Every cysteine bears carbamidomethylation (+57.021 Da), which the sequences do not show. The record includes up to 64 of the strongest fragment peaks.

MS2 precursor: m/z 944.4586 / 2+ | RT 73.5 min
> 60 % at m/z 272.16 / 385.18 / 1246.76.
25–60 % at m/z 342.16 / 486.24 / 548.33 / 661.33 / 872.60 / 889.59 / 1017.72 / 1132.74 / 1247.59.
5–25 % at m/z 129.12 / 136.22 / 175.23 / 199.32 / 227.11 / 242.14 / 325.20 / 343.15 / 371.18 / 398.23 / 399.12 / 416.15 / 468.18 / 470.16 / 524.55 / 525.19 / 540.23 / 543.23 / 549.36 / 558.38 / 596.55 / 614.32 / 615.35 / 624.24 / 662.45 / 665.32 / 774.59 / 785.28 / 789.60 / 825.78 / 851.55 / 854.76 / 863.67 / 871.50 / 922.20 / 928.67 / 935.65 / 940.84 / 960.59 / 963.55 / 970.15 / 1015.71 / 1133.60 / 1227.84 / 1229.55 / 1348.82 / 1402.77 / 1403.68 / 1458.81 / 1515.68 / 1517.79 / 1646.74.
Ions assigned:
m/z 175.23: y1
m/z 272.16: y2
m/z 385.18: y3
m/z 548.33: y4
m/z 661.33: y5
m/z 774.59: y6
m/z 889.59: y7
m/z 960.59: y8
m/z 1017.72: y9
m/z 1132.74: y10
m/z 1246.76: y11
m/z 1402.77: y13
m/z 1517.79: y14
m/z 1646.74: y15
m/z 872.60: y16 2+
m/z 242.14: b3
m/z 371.18: b4
m/z 486.24: b5
m/z 543.23: b6
m/z 468.18: b5-H2O
m/z 525.19: b6-H2O
m/z 624.24: b7-H2O
m/z 614.32: a7
m/z 871.50: b9 or y7-H2O
m/z 935.65: prec-H2O 2+
m/z 136.22: Imm-Y
m/z 549.36: y4 M+1
m/z 662.45: y5 M+1
m/z 1133.60: y10 M+1
m/z 1247.59: y11 M+1
Sequence: SGPEDGVNDGADIIYLPR - 99%
Mods: none; Molecular formula: C81H126N22O30; Monoisotopic mass: 1886.9010 Da; Precursor error: +0.9 ppm; Share of listed intensity explained: 63%; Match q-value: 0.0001; Residues the ladder does not order: S1-G2

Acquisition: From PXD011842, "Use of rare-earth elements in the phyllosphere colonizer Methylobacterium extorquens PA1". The material is from Methylorubrum extorquens PA1. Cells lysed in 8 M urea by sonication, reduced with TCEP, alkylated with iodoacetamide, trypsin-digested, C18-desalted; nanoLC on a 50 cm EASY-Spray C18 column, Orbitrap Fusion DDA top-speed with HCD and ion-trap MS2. The sample: strain: PA1; material: bacterial cells. Digestion enzyme: trypsin. How were the spectra acquired? On Orbitrap Fusion, using HCD. The fragment scans are low resolution (about ±0.5 m/z).